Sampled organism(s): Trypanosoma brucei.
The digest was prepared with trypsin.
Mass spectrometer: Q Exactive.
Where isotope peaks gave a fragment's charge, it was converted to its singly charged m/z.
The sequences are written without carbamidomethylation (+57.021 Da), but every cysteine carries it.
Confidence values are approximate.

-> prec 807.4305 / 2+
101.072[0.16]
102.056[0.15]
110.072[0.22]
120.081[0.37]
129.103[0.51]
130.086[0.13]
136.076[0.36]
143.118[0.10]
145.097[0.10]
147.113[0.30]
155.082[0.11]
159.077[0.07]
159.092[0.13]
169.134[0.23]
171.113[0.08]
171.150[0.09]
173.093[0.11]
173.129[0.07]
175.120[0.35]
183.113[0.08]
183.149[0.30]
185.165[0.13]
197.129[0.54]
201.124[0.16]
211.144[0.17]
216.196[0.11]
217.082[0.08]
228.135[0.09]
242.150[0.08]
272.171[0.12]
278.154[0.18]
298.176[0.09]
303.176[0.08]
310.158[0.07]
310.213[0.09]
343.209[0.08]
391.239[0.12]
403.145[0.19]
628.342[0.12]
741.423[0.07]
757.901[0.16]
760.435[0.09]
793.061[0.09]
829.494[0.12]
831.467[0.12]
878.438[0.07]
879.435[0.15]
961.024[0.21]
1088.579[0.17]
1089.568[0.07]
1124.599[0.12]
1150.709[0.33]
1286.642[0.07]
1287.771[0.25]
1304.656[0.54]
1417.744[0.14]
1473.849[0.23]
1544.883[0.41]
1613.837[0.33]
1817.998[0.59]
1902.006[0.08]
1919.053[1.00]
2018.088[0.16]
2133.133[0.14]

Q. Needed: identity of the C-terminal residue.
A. Lysine, i.e. K.

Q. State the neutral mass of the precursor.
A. The m/z less the proton mass (1.00728), all multiplied by 2, is 1612.846 Da.

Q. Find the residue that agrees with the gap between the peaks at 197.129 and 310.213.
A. The interval measures 113.084 and matches leucine or isoleucine (L/I), residue mass 113.084.

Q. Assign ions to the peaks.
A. 147.113 (y1 +K), 278.154 (y2 +M), 391.239 (y3 +L), 760.435 (y6 +QQL), 1088.579 (y9 +EQA), 1304.656 (y11 +SE), 1417.744 (y12 +I), 757.901 (y13++ +P), 197.129 (b2 +VP), 310.213 (b3 +I), 129.103 (y1-H2O), 130.086 (y1-NH3), 1286.642 (y11-H2O), 169.134 (a2), 298.176 (int(PIS)), 101.072 (Imm-Q), 102.056 (Imm-E)

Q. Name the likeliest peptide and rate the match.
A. VPISEEQAQQLLMK (confidence 99%)

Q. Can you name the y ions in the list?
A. y1, y2, y3, y6, y9, y11, y12 and y13.

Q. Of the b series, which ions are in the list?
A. b2 and b3.

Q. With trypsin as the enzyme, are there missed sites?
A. None present.

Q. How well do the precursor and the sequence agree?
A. The error is -1.9 ppm, given a calculated m/z of 807.4320.